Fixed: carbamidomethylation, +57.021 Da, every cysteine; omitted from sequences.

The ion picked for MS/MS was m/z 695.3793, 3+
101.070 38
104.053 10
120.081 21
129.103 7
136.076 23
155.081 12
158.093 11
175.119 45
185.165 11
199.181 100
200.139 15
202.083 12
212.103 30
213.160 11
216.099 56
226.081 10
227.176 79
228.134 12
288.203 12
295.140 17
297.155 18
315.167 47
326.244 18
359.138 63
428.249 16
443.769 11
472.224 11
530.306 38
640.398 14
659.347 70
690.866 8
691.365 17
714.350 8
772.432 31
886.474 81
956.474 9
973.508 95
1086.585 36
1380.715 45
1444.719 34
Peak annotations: 175.119 y1, 288.203 y2, 530.306 y4, 659.347 y5, 772.432 y6, 886.474 y7, 973.508 y8, 1086.585 y9, 1444.719 y13, 227.176 b2, 326.244 b3, 640.398 b6, 158.093 y1-NH3, 956.474 y8-NH3, 1380.715 y13-CH4SO, 714.350 y13-NH3++, 199.181 a2, 155.081 int. PG, 185.165 int. LV-CO, 200.139 int. QV-CO, 202.083 int. SN, 212.103 int. PGG, 213.160 int. LV, 216.099 int. SQ, 228.134 int. QV, 297.155 int. VSQ-H2O, 315.167 int. VSQ, 359.138 int. PGGM[Oxidation], 428.249 int. LVSQ, 472.224 int. PGGM[Oxidation]L, 101.070 Q immonium, 104.053 M immonium
ID: ILVSQVPGGM[Oxidation]LSNLENQLR (confidence 0.98)
Elemental formula: C89H154N26O29S; Theoretical neutral mass: 2083.1096 Da; Precursor error: +3.1 ppm; Explained intensity: 91%; Bond coverage: 11 of 18; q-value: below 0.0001

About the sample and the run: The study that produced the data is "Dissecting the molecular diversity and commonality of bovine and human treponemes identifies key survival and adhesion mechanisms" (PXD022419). Experimental condition: material: cell pellet. Proteins were subjected to digestion with trypsin. Tandem mass spectra were obtained on Q Exactive.